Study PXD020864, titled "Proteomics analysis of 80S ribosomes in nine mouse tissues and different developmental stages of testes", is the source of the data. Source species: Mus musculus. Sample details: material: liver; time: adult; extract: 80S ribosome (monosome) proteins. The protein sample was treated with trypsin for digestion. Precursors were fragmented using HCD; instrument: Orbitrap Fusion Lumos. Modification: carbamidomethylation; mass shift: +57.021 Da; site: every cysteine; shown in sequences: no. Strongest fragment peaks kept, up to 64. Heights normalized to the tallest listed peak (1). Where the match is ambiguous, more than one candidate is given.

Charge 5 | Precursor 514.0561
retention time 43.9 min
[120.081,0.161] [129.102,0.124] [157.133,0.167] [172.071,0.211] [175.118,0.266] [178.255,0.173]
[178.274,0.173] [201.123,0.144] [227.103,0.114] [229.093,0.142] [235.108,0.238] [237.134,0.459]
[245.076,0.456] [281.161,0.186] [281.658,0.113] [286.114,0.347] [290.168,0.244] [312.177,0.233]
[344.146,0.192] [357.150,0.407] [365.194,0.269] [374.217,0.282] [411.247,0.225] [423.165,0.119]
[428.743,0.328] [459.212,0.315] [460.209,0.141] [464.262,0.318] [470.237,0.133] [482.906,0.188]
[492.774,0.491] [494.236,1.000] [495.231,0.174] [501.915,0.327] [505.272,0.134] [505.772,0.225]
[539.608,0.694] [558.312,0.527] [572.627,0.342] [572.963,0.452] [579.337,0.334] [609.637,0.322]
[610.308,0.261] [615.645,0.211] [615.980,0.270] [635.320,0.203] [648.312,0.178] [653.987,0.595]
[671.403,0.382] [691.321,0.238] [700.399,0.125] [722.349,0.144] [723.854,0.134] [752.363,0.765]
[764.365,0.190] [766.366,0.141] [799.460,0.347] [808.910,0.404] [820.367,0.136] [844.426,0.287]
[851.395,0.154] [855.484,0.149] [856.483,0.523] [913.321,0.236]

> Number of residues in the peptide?
Length: 22 residues.

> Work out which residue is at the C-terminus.
R, arginine.

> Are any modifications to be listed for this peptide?
Negative.

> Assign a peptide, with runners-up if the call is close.
VHQEIDEVIGHVRHPEMADQAR (0.99)

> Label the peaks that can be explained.
  175.118 y1
  237.134 b2
  344.146 internal-DEV
  365.194 b3
  374.217 y3
  459.212 y8(2+)
  482.906 y12(3+)
  494.236 b4
  501.915 y13(3+)
  539.608 y14(3+)
  572.627 y15(3+)
  572.963 y15(3+) M+1
  615.645 y16(3+)
  615.980 y16(3+) M+1
  653.987 y17(3+)
  691.321 y6
  722.349 b6
  723.854 y12(2+)
  752.363 y13(2+)
  808.910 y14(2+)
  820.367 y7
  851.395 b7

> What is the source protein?
Cytochrome P450 2D26 (Cyp2d26, Q8CIM7), residues 334 to 355.

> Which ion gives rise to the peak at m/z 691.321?
The identity of the m/z 691.321 peak is y6: the last 6 residues (MADQAR), charge 1+.